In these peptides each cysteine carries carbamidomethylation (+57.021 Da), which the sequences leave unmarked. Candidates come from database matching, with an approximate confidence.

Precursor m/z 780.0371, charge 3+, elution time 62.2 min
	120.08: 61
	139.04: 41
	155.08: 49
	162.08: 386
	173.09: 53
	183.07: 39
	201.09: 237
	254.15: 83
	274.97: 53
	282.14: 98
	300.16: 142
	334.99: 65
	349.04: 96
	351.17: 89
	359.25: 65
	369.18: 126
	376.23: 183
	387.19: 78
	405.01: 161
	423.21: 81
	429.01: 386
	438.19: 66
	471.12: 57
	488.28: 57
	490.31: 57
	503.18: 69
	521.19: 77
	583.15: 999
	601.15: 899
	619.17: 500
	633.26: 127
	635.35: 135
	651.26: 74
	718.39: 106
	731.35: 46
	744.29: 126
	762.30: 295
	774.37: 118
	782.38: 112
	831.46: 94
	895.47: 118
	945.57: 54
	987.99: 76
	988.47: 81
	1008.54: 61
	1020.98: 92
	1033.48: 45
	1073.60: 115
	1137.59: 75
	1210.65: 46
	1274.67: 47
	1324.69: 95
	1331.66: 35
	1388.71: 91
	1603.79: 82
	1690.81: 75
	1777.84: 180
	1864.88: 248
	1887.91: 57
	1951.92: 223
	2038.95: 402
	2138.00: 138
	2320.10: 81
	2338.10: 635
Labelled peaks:
m/z 488.28: y4
m/z 635.35: y5
m/z 782.38: y6
m/z 895.47: y7
m/z 1008.54: y8
m/z 1137.59: y9
m/z 1274.67: y10
m/z 1331.66: y11
m/z 1388.71: y12
m/z 1603.79: y14
m/z 1690.81: y15
m/z 1777.84: y16
m/z 1864.88: y17
m/z 1951.92: y18
m/z 2038.95: y19
m/z 2138.00: y20
m/z 201.09: b2
m/z 300.16: b3
m/z 387.19: b4
m/z 1073.60: y9-CH4SO
m/z 1210.65: y10-CH4SO
m/z 1324.69: y12-CH4SO
m/z 1887.91: y18-CH4SO
m/z 183.07: b2-H2O
m/z 282.14: b3-H2O
m/z 369.18: b4-H2O
m/z 173.09: a2
m/z 774.37: precursor-NH3^3
m/z 2338.10: precursor
m/z 120.08: imm. F
Putative IDs:
1. EAVSSSSSSQGGHELLM(ox)FEALR (99%)
Mods: oxidation on M17
Error: -0.5 ppm
Cleavages seen: 16 of 21
Measured neutral mass: 2337.089 Da
Stretches of unproven order: E1-A2, S9-Q10, E19-R22

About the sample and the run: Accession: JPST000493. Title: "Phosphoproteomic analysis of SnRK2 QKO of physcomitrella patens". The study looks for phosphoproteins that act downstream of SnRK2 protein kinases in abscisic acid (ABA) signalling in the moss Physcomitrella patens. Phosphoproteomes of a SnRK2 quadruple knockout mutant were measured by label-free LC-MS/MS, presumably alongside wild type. Digest: trypsin. Measured on TripleTOF 5600.